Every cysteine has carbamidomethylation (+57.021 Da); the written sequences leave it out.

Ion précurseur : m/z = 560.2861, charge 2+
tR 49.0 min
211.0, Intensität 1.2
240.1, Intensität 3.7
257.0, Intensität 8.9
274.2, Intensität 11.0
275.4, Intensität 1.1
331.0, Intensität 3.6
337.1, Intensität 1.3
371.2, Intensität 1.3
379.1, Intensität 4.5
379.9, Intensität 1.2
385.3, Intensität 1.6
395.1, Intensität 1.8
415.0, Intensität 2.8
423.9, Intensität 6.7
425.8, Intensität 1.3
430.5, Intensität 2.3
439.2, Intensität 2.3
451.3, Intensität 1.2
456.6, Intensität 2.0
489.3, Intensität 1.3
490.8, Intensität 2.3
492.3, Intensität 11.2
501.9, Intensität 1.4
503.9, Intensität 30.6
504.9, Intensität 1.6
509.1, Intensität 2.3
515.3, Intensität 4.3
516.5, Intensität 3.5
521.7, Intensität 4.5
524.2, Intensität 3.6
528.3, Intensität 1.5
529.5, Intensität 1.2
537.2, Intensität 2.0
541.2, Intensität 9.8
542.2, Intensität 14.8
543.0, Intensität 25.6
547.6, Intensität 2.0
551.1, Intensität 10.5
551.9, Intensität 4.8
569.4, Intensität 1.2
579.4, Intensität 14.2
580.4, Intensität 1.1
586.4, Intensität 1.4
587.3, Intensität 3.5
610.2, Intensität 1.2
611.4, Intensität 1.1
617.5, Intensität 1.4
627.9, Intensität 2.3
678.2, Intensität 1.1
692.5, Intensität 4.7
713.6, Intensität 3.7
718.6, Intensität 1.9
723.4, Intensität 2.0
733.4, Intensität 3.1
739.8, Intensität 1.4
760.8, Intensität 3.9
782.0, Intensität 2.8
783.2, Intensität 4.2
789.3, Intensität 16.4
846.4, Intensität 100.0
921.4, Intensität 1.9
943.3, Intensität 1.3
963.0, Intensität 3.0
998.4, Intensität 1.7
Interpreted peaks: 257.0 = b2-NH3; 274.2 = b2; 331.0 = b3; 379.1 = y3; 423.9 = y8++; 492.3 = y4; 503.9 = y9++; 541.2 = b5; 551.1 = parent-H2O++; 579.4 = y5; 580.4 = y5 13C; 692.5 = y6; 723.4 = b7-H2O; 789.3 = y7; 846.4 = y8
Suggested sequence: LCGPLSIM(ox)GR (99%)
Molecular formula: C46H82N14O14S2
Matched intensity: 62%
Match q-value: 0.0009
Protein match: Superoxide dismutase [Cu-Zn] (Sod1, A0A8X6NF79)
Taxon: Nephila pilipes
Neutral mass: 1118.558 Da

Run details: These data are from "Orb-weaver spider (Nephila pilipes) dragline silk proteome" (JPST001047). Species: Nephila pilipes. Sample conditions: material: dragline silk. The proteins underwent trypsin digestion. MS/MS acquired on LTQ Orbitrap. Fragment m/z values are accurate only to about 0.5.